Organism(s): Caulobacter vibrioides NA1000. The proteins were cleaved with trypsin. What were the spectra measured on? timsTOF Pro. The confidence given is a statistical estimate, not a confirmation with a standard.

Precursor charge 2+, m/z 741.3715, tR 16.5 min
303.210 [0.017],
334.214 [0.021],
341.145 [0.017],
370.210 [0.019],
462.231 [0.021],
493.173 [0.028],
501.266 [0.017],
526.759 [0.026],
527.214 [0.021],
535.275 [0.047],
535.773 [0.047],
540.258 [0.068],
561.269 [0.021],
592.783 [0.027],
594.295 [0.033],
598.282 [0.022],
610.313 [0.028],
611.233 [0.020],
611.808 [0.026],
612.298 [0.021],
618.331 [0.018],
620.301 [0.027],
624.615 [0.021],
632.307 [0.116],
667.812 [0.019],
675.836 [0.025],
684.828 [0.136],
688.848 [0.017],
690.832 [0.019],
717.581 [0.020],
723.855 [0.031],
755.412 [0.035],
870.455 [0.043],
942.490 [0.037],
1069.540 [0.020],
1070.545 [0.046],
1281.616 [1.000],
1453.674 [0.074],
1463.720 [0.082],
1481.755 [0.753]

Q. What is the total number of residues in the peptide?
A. Its length is 13 residues.

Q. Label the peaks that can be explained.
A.
755.412 → y6
870.455 → y7
1069.540 → y9
535.275 → y9^2+
592.783 → y10^2+
1281.616 → y11
684.828 → y12^2+
612.298 → b6
462.231 → y8-H2O^2+
526.759 → y9-NH3^2+
632.307 → y11-H2O^2+
675.836 → y12-H2O^2+
594.295 → b6-H2O
341.145 → internal PDQ
535.773 → y9^2+ isotope

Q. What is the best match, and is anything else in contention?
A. LSPDQADTHQITR - 0.99

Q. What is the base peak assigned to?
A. For m/z 1281.616, the assignment is y11: the last 11 residues (PDQADTHQITR), charge 1+.

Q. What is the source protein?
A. Probable peptidoglycan glycosyltransferase FtsW (ftsW, B8H092), residues 230 to 242.

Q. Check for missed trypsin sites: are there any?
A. No site was missed.

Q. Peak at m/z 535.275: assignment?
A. The peak at m/z 535.275 is y9^2+: the last 9 residues (QADTHQITR), charge 2+.